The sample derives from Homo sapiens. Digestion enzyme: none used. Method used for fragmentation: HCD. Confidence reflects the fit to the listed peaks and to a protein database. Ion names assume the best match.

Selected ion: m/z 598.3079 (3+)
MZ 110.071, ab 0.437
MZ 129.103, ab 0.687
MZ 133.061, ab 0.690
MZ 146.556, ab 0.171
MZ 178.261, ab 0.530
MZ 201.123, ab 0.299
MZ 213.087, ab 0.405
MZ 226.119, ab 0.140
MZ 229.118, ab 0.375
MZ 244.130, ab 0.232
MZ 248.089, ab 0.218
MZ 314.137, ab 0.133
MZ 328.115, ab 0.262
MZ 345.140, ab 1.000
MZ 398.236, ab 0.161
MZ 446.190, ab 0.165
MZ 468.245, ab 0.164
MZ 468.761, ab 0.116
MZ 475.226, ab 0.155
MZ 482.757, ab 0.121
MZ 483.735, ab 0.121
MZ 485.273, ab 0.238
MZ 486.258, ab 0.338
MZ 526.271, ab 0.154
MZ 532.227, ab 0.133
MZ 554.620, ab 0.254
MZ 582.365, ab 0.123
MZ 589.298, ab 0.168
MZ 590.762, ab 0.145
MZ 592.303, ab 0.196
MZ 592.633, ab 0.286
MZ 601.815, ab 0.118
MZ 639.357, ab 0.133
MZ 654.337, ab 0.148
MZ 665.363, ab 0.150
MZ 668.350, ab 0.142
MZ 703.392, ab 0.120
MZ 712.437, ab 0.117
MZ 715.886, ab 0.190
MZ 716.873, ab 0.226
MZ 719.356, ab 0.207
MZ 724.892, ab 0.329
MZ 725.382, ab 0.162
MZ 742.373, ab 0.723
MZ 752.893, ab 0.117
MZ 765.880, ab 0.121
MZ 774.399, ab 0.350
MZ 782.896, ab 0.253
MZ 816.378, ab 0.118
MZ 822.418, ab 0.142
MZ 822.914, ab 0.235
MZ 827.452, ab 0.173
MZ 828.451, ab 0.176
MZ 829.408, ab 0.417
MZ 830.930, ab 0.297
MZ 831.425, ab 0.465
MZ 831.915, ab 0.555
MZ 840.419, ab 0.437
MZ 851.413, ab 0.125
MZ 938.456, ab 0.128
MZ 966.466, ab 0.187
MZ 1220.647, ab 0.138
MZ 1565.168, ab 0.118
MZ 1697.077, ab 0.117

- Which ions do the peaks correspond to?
  110.071 = imm(H), 133.061 = y1, 201.123 = a2, 213.087 = int PD, 229.118 = b2, 244.130 = int DK, 248.089 = y2, 314.137 = int TPD, 328.115 = y3-NH3, 345.140 = y3, 446.190 = y4, 468.245 = b4-H2O, 475.226 = y9-NH3^2, 482.757 = b8^2, 483.735 = y9^2, 486.258 = b4, 526.271 = b9^2, 592.303 = precursor-H2O^3, 592.633 = precursor-NH3^3, 654.337 = y12^2, 665.363 = b12-H2O^2, 712.437 = b6, 715.886 = b13-H2O^2, 724.892 = b13^2, 742.373 = y7, 774.399 = y14-NH3^2, 782.896 = y14^2, 822.418 = b15-NH3^2, 822.914 = b15-NH3^2 M+1, 827.452 = b7, 828.451 = b7 M+1, 829.408 = y8, 830.930 = b15^2, 831.425 = y15-H2O^2, 831.915 = y15-NH3^2, 840.419 = y15^2, 966.466 = y9

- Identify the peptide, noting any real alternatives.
  #1 IDKELIDHSPKATPDN: high

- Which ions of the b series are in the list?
  b2, b4, b6, b7, b8, b9, b13 and b15.

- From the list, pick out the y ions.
  y1, y2, y3, y4, y7, y8, y9, y12, y14 and y15.

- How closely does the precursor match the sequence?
  m/z (calc) = 598.3074; error = +0.9 ppm.